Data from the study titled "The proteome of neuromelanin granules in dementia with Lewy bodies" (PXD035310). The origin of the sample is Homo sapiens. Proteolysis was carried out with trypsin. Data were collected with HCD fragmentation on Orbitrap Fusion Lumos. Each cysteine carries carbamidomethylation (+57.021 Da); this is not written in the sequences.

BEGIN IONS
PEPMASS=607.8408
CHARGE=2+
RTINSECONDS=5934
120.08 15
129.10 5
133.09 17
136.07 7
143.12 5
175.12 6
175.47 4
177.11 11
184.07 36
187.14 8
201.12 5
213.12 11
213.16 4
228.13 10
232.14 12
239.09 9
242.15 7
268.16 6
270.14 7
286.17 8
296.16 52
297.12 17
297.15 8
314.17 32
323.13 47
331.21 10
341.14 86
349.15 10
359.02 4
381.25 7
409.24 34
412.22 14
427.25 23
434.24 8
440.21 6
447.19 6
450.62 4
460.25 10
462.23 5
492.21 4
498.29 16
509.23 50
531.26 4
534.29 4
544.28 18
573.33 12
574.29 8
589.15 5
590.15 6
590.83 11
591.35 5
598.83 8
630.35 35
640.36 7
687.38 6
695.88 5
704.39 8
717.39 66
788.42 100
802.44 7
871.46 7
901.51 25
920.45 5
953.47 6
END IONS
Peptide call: (+27.99)-IATLASGLEVGR, high
Modifications: formylation on the N-terminus; Theoretical neutral mass: 1213.6667 Da; Mass error: +0.3 ppm; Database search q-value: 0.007; From protein: Sodium/potassium-transporting ATPase subunit alpha-2 (ATP1A2, P50993); Location: 268-279; Organism: Homo sapiens; Measured neutral mass: 1213.667 Da
Labelled peaks: {"y8": 788.42, "y7": 717.39, "b3-18": 296.16, "y6": 630.35, "b4-18": 409.24, "b3": 314.17, "y9": 901.51, "b4": 427.25, "b5": 498.29, "y5": 573.33, "y2": 232.14, "b2": 213.12, "y4": 460.25, "y3": 331.21, "parent-18^2": 598.83, "a3": 286.17, "y1": 175.12}